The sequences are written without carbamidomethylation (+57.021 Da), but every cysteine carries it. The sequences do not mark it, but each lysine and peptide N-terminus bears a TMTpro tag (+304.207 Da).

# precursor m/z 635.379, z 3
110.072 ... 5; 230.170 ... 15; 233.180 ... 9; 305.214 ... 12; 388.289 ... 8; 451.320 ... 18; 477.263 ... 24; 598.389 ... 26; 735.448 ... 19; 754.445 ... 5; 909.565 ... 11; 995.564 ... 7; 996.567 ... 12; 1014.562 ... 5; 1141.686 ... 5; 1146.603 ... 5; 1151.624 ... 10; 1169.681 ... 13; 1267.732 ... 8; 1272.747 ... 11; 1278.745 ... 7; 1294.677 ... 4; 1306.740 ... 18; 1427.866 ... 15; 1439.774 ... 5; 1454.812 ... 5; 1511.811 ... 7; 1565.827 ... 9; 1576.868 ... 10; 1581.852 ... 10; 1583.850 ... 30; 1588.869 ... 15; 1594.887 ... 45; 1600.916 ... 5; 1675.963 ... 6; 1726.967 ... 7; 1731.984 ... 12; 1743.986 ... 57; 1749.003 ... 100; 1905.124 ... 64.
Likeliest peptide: GDKPYHFK, probability 0.99
Modifications: only the fixed ones
Cleavages seen: 5 of 7
Residues whose order the peaks leave open: G1-D2, P4-Y5
Annotation:
110.072 ... 5 imm(H); 230.170 ... 15 ?; 233.180 ... 9 ?; 305.214 ... 12 tag ion; 388.289 ... 8 ?; 451.320 ... 18 y1; 477.263 ... 24 b2; 598.389 ... 26 y2; 735.448 ... 19 y3; 754.445 ... 5 ?; 909.565 ... 11 b3; 995.564 ... 7 y5; 996.567 ... 12 ?; 1014.562 ... 5 ?; 1141.686 ... 5 a5; 1146.603 ... 5 ?; 1151.624 ... 10 ?; 1169.681 ... 13 b5; 1267.732 ... 8 ?; 1272.747 ... 11 ?; 1278.745 ... 7 a6; 1294.677 ... 4 ?; 1306.740 ... 18 b6; 1427.866 ... 15 y6; 1439.774 ... 5 ?; 1454.812 ... 5 ?; 1511.811 ... 7 ?; 1565.827 ... 9 ?; 1576.868 ... 10 ?; 1581.852 ... 10 ?; 1583.850 ... 30 ?; 1588.869 ... 15 ?; 1594.887 ... 45 ?; 1600.916 ... 5 ?; 1675.963 ... 6 ?; 1726.967 ... 7 ?; 1731.984 ... 12 ?; 1743.986 ... 57 ?; 1749.003 ... 100 ?; 1905.124 ... 64 ?.

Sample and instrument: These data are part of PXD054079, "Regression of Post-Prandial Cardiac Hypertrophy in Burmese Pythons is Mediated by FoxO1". Species of origin: Python bivittatus. Sample conditions: material: heart ventricle tissue; mixed: pooled feeding timepoints (TMT multiplex). Enzyme used for proteolysis: trypsin. Run on Q Exactive HF-X. Peaks come from MaxQuant's processed lists, in which most multiply charged fragments are given as 1+.